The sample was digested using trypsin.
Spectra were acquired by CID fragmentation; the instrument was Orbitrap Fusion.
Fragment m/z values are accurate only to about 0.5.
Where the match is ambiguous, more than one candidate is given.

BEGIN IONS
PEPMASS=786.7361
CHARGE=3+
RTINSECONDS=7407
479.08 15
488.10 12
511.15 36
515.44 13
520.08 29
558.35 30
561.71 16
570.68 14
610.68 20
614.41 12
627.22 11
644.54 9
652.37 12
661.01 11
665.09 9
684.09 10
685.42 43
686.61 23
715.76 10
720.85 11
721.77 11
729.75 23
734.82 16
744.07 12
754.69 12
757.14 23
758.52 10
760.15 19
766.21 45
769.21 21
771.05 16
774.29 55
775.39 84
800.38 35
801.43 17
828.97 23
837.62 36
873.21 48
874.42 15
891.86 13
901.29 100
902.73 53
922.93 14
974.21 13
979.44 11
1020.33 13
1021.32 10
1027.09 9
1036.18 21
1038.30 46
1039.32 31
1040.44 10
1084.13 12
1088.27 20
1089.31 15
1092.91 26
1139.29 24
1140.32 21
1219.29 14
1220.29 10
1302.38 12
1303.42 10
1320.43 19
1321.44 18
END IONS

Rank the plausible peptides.
* (tmt)-VNDTDVTNMTHTDAVNLLR (0.99)

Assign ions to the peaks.
685.42 [y6]; 686.61 [y6 13C]; 757.14 [b5-NH3]; 774.29 [b5]; 800.38 [y7]; 801.43 [y7 13C]; 837.62 [b13++]; 873.21 [b6 or b14++]; 901.29 [y8]; 974.21 [b7]; 979.44 [b16++]; 1036.18 [b17++]; 1038.30 [y9]; 1039.32 [y9 13C]; 1088.27 [b8]; 1089.31 [b8 13C]; 1139.29 [y10]; 1140.32 [y10 13C]; 1219.29 [b9]; 1220.29 [b9 13C]; 1320.43 [b10]; 1321.44 [b10 13C]

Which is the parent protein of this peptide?
Tyrosine-protein phosphatase non-receptor type 13 (PTPN13, Q12923), residues 1837 to 1855.

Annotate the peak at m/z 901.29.
m/z 901.29 is y8: the last 8 residues (TDAVNLLR), charge 1+.